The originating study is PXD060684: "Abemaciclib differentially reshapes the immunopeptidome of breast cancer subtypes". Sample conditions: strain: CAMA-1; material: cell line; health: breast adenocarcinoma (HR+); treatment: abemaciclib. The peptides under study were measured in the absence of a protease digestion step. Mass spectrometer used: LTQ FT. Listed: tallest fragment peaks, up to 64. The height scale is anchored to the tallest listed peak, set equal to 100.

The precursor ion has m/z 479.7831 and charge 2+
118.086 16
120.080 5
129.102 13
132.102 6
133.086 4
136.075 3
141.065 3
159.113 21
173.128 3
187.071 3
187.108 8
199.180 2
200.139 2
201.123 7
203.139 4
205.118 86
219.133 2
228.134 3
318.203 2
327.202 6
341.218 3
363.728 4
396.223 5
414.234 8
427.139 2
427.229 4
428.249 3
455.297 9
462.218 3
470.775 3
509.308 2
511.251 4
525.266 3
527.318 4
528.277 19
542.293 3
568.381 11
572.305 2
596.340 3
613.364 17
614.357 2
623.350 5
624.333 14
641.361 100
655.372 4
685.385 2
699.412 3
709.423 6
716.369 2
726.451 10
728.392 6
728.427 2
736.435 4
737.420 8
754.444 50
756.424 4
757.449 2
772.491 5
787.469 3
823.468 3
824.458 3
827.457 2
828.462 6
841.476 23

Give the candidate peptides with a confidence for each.
GEKVNIISV
Match probability: 0.99
Runners-up: none

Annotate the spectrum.
118.086 (y1) | 205.118 (y2) | 318.203 (y3) | 772.491 (y7) | 187.071 (b2) | 414.234 (b4) | 528.277 (b5) | 641.361 (b6) | 754.444 (b7) | 841.476 (b8) | 187.108 (y2-H2O) | 527.318 (y5-H2O) | 396.223 (b4-H2O) | 511.251 (b5-NH3) | 623.350 (b6-H2O) | 624.333 (b6-NH3) | 736.435 (b7-H2O) | 737.420 (b7-NH3) | 823.468 (b8-H2O) | 824.458 (b8-NH3) | 613.364 (a6) | 726.451 (a7) | 470.775 (precursor-H2O 2+) | 173.128 (int. IS-CO) | 200.139 (int. NI-CO) | 201.123 (int. IS) | 228.134 (int. NI) | 327.202 (int. VNI) | 341.218 (int. NII) | 428.249 (int. NIIS) | 455.297 (int. KVNI)

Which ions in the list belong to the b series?
b2, b4, b5, b6, b7 and b8.

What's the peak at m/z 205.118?
mz=205.118; ion=y2; description=the last 2 residues (SV), charge 1+